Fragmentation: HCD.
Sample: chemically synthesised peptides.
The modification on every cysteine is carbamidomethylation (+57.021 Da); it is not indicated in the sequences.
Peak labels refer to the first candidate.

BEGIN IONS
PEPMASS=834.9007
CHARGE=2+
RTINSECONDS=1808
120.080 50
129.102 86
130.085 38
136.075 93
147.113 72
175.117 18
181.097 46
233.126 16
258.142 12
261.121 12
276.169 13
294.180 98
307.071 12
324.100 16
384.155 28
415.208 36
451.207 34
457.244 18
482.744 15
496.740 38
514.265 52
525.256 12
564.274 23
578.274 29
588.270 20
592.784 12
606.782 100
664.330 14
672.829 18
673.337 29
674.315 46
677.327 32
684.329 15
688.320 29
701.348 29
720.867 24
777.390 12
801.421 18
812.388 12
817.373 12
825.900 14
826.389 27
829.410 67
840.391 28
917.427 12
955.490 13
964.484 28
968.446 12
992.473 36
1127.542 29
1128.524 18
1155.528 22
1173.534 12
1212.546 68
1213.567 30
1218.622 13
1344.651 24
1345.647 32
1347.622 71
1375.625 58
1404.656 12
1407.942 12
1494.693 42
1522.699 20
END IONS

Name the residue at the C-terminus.
The residue is lysine (K).

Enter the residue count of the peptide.
The peptide has 12 residues.

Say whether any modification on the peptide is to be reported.
No, none.

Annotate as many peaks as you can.
147.11 y1
294.18 y2
457.24 y3
514.27 y4
677.33 y5
840.39 y6
968.45 y7
451.21 b3
588.27 b4
701.35 b5
829.41 b6
415.21 b6²⁺
992.47 b7
496.74 b7²⁺
1155.53 b8
578.27 b8²⁺
1212.55 b9
606.78 b9²⁺
1375.63 b10
688.32 b10²⁺
1522.70 b11
129.10 y1-H2O
130.09 y1-NH3
276.17 y2-H2O
684.33 b5-NH3
812.39 b6-NH3
801.42 a6
964.48 a7
1127.54 a8
1347.62 a10
1494.69 a11
825.90 parent-H2O²⁺
826.39 parent-NH3²⁺
384.16 YYG internal
120.08 imm F
136.08 imm Y

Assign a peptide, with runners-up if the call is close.
MYRHLQYYGYFK 0.99